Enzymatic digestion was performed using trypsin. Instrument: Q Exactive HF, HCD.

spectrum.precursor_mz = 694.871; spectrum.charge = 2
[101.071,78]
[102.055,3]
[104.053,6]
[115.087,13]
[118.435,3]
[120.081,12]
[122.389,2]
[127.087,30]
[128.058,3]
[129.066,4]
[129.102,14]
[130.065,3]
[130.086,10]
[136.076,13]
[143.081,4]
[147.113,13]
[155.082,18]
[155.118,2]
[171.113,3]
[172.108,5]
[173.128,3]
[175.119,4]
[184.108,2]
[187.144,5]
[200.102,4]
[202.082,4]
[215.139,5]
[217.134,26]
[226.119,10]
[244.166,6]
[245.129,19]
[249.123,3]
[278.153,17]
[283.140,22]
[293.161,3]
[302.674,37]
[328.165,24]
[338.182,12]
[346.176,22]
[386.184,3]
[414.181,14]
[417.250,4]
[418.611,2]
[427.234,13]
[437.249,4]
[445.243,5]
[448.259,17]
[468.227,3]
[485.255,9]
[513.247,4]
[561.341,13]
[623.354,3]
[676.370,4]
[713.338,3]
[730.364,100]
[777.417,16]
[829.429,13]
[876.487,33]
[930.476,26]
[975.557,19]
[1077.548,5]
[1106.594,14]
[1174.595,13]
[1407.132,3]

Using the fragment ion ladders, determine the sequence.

Since the precursor at m/z 694.871 has charge 2+, its neutral mass is 1387.727 Da.

Reading the y ions from the C-terminus, with water plus a proton (19.018) as the start:
y1 147.113: +128.095 = K
y2 278.153: +131.040 = M
y4 448.259: +170.106 = a gap, perhaps A + V, or G + L/I
y5 561.341: +113.082 = L/I
y6 676.370: +115.029 = D
y7 777.417: +101.047 = T
y8 876.487: +99.070 = V
y9 975.557: +99.070 = V
y10 1106.594: +131.037 = M
Last y -> MH+ (whole peptide): 282.14 = a stretch that the mass alone does not identify

b-ion series, N-terminus onward, starting at 1.007 (a proton):
b2 155.082: +154.075 = a gap, perhaps G + P
b3 283.140: +128.058 = Q
b4 414.181: +131.041 = M
b5 513.247: +99.066 = V

Reading, N- to C-terminus: [154.075 Da]QMVVTDL[170.106 Da]MK (unresolved stretches are given as masses). L stands for leucine or isoleucine, which have the same mass.

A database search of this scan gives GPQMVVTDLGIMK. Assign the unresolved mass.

Gap 154.075 -> GP (154.074)
Gap 170.106 -> GI (170.106)
Calculated mass 1387.720 Da; observed 1387.727 Da.

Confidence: 0.99
Interpreted peaks: 147.113 (y1), 278.153 (y2), 448.259 (y4), 561.341 (y5), 676.370 (y6), 777.417 (y7), 876.487 (y8), 975.557 (y9), 1106.594 (y10), 155.082 (b2), 283.140 (b3), 414.181 (b4), 513.247 (b5), 129.102 (y1-18), 130.086 (y1-17), 127.087 (a2), 386.184 (a4), 485.255 (a5), 101.071 (imm. Q), 104.053 (imm. M)